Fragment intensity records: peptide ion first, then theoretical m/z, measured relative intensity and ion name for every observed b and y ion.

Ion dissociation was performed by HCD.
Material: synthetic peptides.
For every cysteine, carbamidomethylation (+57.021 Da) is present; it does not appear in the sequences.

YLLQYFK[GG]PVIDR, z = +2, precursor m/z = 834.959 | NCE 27
175.119 12 y1
277.155 65 b2
290.146 10 y2
390.239 18 b3
403.230 8 y3
421.248 2 y6++
494.782 3 y7++
502.298 2 y4
518.297 21 b4
576.314 12 y8++
599.351 100 y5
640.343 16 y9++
681.361 15 b5
696.885 49 y10++
753.427 7 y11++
828.429 6 b6
841.489 47 y6
988.557 86 y7
1070.567 21 b7
1151.621 98 y8
1266.688 2 b9
1279.679 41 y9
1379.772 2 b10
1392.763 19 y10

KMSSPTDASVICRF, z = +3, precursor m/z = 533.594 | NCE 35
166.086 10 y1
260.143 3 b2
298.155 9 y4++
316.657 1 b6++
322.187 6 y2
347.175 3 b3
347.689 1 y5++
374.171 4 b7++
409.689 2 b8++
434.207 16 b4
453.205 2 b9++
482.218 54 y3
531.260 1 b5
595.302 100 y4
632.307 6 b6
694.370 27 y5
747.334 23 b7
781.403 25 y6
818.371 8 b8
852.440 5 y7
905.403 9 b9
967.467 4 y8
1004.472 4 b10

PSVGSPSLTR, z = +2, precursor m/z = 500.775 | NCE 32
175.119 8 y1
185.092 58 b2
276.167 2 y2
284.160 9 b3
287.171 3 y5++
341.182 5 b4
389.251 1 y3
428.214 4 b5
476.283 2 y4
573.336 47 y5
660.367 19 y6
717.389 100 y7
816.457 64 y8
903.489 78 y9

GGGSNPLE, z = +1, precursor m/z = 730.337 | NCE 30
148.060 2 y1
259.104 2 b4
261.145 3 y2
358.197 100 y3
373.147 9 b5
470.199 6 b6
472.240 9 y4
583.283 23 b7
616.294 1 y6

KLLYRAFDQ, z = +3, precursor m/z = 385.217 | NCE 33
147.076 68 y1
242.186 42 b2
262.103 11 y2
337.721 58 b5++
355.270 26 b3
373.240 53 b6++
446.774 58 b7++
504.287 100 b8++
674.435 5 b5

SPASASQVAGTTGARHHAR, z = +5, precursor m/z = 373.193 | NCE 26
175.119 12 y1
185.092 12 b2
192.111 7 y3++
246.156 6 y2
256.129 11 b3
302.499 5 y8+++
336.181 5 y9+++
355.188 13 y10+++
374.210 5 y6++
378.867 10 y11+++
383.215 5 y3
402.720 40 y7++
414.198 16 b5
453.244 57 y8++
501.230 7 b6
503.768 31 y9++
520.274 6 y4
532.279 100 y10++
567.797 58 y11++
629.289 11 b7

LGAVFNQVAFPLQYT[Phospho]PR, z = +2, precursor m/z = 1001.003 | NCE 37
171.113 22 b2
175.119 13 y1
242.150 42 b3
272.172 100 y2
341.218 8 b4
488.287 4 b5
602.330 6 b6
730.388 4 b7
954.444 11 y7
1172.550 8 y9

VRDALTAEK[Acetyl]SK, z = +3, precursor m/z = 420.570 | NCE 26
147.113 5 y1
186.106 2 b3++
221.624 5 b4++
234.145 17 y2
256.177 2 b2
278.166 2 b5++
302.669 10 y5++
328.690 17 b6++
353.193 11 y6++
364.208 2 b7++
371.204 18 b3
404.250 45 y3
442.241 82 b4
533.293 83 y4
555.325 100 b5
604.330 97 y5
656.373 23 b6
705.378 50 y6
727.410 7 b7
856.452 2 b8

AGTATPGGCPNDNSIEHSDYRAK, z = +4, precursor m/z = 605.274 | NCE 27
129.066 1 b2
230.114 7 b3
301.151 3 b4
402.198 15 b5
438.720 2 y7++
503.241 1 y8++
537.314 8 y4
549.257 60 y14+++
556.273 1 b7
559.783 2 y9++
602.601 6 y15+++
603.299 7 y10++
613.294 3 b8
660.321 10 y11++
672.966 100 y18+++
706.648 21 y19+++
717.834 13 y12++
739.373 3 y6
773.325 5 b9
774.856 10 y13++
823.382 95 y14++
876.432 2 y7
903.397 1 y15++
931.908 2 y16++
960.419 3 y17++
1005.475 1 y8
1008.945 3 y18++

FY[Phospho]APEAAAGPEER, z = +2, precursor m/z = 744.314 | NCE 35
175.119 12 y1
304.162 14 y2
391.105 96 b2
462.142 36 b3
513.746 8 y10++
530.257 8 y4
549.265 1 y11++
587.278 28 y5
658.315 30 y6
688.238 3 b5
729.353 31 y7
759.275 2 b6
800.390 45 y8
830.312 1 b7
929.432 18 y9
1026.485 100 y10
1097.522 31 y11
1340.552 3 y12

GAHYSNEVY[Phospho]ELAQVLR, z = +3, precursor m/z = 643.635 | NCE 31
175.119 21 y1
266.125 5 b3
288.203 18 y2
380.156 6 b7++
387.271 23 y3
429.188 3 b4
515.330 42 y4
551.206 16 b9++
586.367 100 y5
615.727 6 b10++
630.263 11 b6
699.451 39 y6
759.306 57 b7
828.494 39 y7
858.374 45 b8
1071.523 55 y8
1101.404 9 b9
1230.446 38 b10

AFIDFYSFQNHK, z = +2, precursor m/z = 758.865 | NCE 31
147.113 17 y1
219.113 100 b2
284.172 15 y2
332.197 12 b3
398.215 18 y3
447.224 22 b4
462.222 8 y7++
526.273 10 y4
535.756 10 y8++
593.270 16 y9++
594.292 6 b5
649.812 19 y10++
673.342 22 y5
723.346 7 y11++
760.374 70 y6
923.437 67 y7
1070.505 46 y8
1185.532 70 y9
1298.616 23 y10